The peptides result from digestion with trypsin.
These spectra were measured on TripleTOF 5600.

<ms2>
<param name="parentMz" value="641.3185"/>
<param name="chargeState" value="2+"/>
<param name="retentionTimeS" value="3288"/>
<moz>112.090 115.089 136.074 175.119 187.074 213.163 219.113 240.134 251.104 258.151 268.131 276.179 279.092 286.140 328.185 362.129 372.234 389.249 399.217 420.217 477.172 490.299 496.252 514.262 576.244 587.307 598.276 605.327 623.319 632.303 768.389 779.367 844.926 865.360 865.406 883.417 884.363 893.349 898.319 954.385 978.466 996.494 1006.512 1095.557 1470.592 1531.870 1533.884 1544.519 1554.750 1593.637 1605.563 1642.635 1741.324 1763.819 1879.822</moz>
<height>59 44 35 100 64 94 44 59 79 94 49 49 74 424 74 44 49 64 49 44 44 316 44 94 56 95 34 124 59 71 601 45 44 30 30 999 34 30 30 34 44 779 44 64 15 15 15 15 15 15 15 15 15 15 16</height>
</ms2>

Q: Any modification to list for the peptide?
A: Modifications to report: none.

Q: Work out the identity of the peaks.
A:
136.074 imm Y
175.119 y1
187.074 b2
268.131 b3-H2O
286.140 b3
328.185 int(DVL)
389.249 y3
490.299 y4
605.327 y5
768.389 y6
865.406 y7-H2O
883.417 y7
996.494 y8
1095.557 y9

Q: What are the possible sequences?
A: ADVLDYDTLTR (high, 99%)

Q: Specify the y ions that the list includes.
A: y1, y3, y4, y5, y6, y7, y8 and y9.

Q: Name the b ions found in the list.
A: b2 and b3.

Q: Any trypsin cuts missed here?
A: There are none.